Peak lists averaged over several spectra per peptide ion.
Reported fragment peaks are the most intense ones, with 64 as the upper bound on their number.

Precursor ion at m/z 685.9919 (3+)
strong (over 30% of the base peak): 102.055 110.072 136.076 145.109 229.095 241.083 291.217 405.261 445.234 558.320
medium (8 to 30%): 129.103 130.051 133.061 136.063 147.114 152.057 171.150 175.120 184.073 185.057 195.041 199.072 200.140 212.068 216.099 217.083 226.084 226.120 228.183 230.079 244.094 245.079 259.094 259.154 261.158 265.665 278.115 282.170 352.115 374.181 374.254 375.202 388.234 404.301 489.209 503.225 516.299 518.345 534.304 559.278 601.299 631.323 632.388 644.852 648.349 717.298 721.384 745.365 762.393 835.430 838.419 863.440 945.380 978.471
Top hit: (+144.10)-HYIYNNEDTNNENK(+144.10)
Assignment confidence: high
Molecular formula: C82[13C]6H130N24[15N]2O31
Share of listed intensity explained: 58%
Cleavages seen: 12 of 13
Stretches of unproven order: N6-E7
Marked peaks: 291.217 y1, 405.261 y2, 102.055 imm(E), 136.076 imm(Y), 110.072 imm(H), 558.320 b3, 445.234 b2, 145.109 tag ion, 229.095 internal NN, 534.304 y3, 282.170 b1, 648.349 y4, 516.299 y3-H2O, 721.384 b4, 835.430 b5, 762.393 y5, 388.234 y2-NH3, 216.099 internal TN, 244.094 internal NE, 978.471 y7, 226.084 internal NE-H2O, 217.083 internal DT, 278.115 internal YN, 863.440 y6, 245.079 internal ED, 631.323 y4-NH3, 199.072 internal DT-H2O, 745.365 y5-NH3

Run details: The sample originates from Plasmodium falciparum. The method of fragmentation was HCD.